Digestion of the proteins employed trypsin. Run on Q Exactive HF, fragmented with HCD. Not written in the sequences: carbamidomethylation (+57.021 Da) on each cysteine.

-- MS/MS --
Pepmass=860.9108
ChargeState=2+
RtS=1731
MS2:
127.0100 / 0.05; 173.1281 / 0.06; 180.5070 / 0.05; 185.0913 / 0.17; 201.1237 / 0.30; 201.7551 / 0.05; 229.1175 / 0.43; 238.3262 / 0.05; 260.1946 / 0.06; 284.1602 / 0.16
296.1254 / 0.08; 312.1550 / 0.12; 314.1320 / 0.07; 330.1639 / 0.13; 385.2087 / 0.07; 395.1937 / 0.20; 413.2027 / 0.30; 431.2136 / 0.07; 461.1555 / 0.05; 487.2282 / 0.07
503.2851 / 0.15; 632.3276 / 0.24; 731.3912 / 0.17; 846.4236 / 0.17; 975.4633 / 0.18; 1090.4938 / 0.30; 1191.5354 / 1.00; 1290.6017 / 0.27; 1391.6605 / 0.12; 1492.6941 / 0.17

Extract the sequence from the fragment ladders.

The precursor at m/z 860.9108, charge 2+, has a neutral mass of 1719.807 Da.

y series, read from the C-terminus, beginning at water plus a proton (19.018):
y2 260.1946: +241.1768 = possibly K + L/I
y4 503.2851: +243.0905 = possibly D + Q, or E + N, or G + W
y5 632.3276: +129.0425 = E
y6 731.3912: +99.0636 = V
y7 846.4236: +115.0324 = D
y8 975.4633: +129.0397 = E
y9 1090.4938: +115.0305 = D
y10 1191.5354: +101.0416 = T
y11 1290.6017: +99.0663 = V
y12 1391.6605: +101.0588 = T
y13 1492.6941: +101.0336 = T
What remains between the final y ion and the whole peptide (MH+)? 228.12 = possibly D + L/I, or E + V

The b ladder begins at 1.007 (a proton) and is read from the N-terminus:
b2 229.1175: +228.1102 = possibly D + L/I, or E + V, or M + P
b3 330.1639: +101.0464 = T
b4 431.2136: +101.0497 = T

That gives (228.1102 Da)TTVTDEDVE(243.0905 Da)(241.1768 Da); these steps do not settle the rest.

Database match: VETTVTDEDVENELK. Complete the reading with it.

228.1102 Da is VE, whose residues add up to 228.111.
243.0905 Da is NE, whose residues add up to 243.086.
241.1768 Da is LK, whose residues add up to 241.179.
The peptide's calculated mass is 1719.805 Da.

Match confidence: 0.99
Peak assignments: y2 = 260.1946; y4 = 503.2851; y5 = 632.3276; y6 = 731.3912; y7 = 846.4236; y8 = 975.4633; y9 = 1090.4938; y10 = 1191.5354; y11 = 1290.6017; y12 = 1391.6605; y13 = 1492.6941; b2 = 229.1175; b3 = 330.1639; b4 = 431.2136; b3-H2O = 312.1550; b4-H2O = 413.2027; a2 = 201.1237